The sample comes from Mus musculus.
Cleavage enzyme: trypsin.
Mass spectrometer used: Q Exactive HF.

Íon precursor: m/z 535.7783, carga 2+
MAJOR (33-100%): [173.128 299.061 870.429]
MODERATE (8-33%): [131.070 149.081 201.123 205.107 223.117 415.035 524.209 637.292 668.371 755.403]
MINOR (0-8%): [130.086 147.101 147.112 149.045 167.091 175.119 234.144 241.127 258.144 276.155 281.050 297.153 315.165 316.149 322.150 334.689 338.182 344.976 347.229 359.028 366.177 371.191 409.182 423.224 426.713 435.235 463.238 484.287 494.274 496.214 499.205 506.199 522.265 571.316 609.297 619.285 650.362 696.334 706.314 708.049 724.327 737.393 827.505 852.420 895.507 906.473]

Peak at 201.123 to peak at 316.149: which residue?
With a residue mass of 115.027, aspartate (D) matches the gap of 115.026.

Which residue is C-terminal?
K, lysine.

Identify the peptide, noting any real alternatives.
SLDSPSHISK
How sure: high, 99%
Other possibilities: -

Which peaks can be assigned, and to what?
130.086 is y1-NH3, 147.112 is y1, 173.128 is a2, 201.123 is b2, 234.144 is y2, 316.149 is b3, 322.150 is internal PSH, 334.689 is y6²⁺, 338.182 is internal SHI, 347.229 is y3, 409.182 is internal SPSH, 426.713 is y8-H2O²⁺, 435.235 is internal PSHI, 484.287 is y4, 522.265 is internal PSHIS, 571.316 is y5, 650.362 is y6-H2O, 668.371 is y6, 696.334 is a7, 706.314 is b7-H2O, 724.327 is b7, 737.393 is y7-H2O, 755.403 is y7, 852.420 is y8-H2O, 870.429 is y8

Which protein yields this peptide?
Kinesin-like protein KIF20B (Kif20b, Q80WE4), residues 947 to 956.

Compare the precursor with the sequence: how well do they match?
m/z (calc) = 535.7775; error = +1.5 ppm.

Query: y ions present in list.
y1, y2, y3, y4, y5, y6, y7 and y8.

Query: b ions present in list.
b2, b3 and b7.